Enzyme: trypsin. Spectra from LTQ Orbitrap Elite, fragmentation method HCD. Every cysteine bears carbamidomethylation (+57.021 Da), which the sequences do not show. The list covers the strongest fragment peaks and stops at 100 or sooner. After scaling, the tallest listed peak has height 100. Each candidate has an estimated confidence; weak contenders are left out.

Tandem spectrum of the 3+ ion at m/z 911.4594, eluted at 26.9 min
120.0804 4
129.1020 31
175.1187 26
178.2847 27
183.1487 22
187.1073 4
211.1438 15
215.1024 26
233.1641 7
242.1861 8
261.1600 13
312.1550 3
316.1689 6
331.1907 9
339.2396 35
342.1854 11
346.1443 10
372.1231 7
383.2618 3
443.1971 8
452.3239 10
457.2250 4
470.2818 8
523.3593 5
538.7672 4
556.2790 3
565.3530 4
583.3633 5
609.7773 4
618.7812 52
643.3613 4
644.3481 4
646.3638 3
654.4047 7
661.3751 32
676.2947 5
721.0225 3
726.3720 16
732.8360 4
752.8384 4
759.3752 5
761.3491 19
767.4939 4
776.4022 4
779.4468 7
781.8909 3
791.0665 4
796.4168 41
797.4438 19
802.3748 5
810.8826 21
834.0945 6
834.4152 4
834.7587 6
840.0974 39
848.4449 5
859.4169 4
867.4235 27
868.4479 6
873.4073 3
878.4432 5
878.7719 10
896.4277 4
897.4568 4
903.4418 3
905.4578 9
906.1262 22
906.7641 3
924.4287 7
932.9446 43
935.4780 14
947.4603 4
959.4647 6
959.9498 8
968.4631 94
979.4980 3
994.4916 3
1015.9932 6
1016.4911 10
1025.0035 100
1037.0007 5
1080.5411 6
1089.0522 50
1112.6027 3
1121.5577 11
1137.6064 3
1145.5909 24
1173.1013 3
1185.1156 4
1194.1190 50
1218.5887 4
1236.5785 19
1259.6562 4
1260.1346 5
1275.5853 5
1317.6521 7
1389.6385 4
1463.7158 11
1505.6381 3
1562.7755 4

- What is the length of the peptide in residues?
  The peptide has 24 residues.

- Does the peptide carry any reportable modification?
  No, there is none to report.

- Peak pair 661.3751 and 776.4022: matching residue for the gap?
  A difference of 115.0271 is observed; it matches aspartate (D), residue mass 115.0269.

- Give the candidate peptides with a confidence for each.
  VDMPLKLAMIVGIDCYHDTTAGRR
Estimated confidence: confident
Competing matches: nothing close

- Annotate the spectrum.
  y1 (175.1187) | y6 (661.3751) | y6++ (331.1907) | y7 (776.4022) | y9++ (538.7672) | y10++ (618.7812) | y11++ (676.2947) | y12++ (732.8360) | y13++ (761.3491) | y14++ (810.8826) | y15++ (867.4235) | y16++ (932.9446) | y17++ (968.4631) | y18++ (1025.0035) | y19++ (1089.0522) | y20++ (1145.5909) | y21++ (1194.1190) | y21+++ (796.4168) | y22+++ (840.0974) | y23+++ (878.4432) | b2 (215.1024) | b3 (346.1443) | b4 (443.1971) | b5 (556.2790) | y6-H2O (643.3613) | y6-NH3 (644.3481) | y7-NH3 (759.3752) | y8-NH3 (896.4277) | y10-H2O++ (609.7773) | y13-NH3++ (752.8384) | y14-NH3++ (802.3748) | y16-NH3++ (924.4287) | y17-H2O++ (959.4647) | y17-NH3++ (959.9498) | y18-H2O++ (1015.9932) | y18-NH3++ (1016.4911) | y19-NH3++ (1080.5411) | y21-H2O++ (1185.1156) | b7-H2O (779.4468) | a2 (187.1073) | p-H2O+++ (905.4578) | int PL-CO (183.1487) | int PL (211.1438) | int LK (242.1861) | int LAM (316.1689) | int PLK (339.2396) | int MPL (342.1854) | int PLKL (452.3239) | int MPLK (470.2818) | int PLKLA (523.3593) | int PLKLAM (654.4047) | y23+++ M+1 (878.7719)
Probable co-eluting peptide: LFVGGLDWSTTQETLR (2+, m/z 911.97): b2 (261.1600) | y7 (848.4449) | y8 (935.4780) | y9 (1121.5577) | y10 (1236.5785) | y13 (1463.7158) | y14 (1562.7755)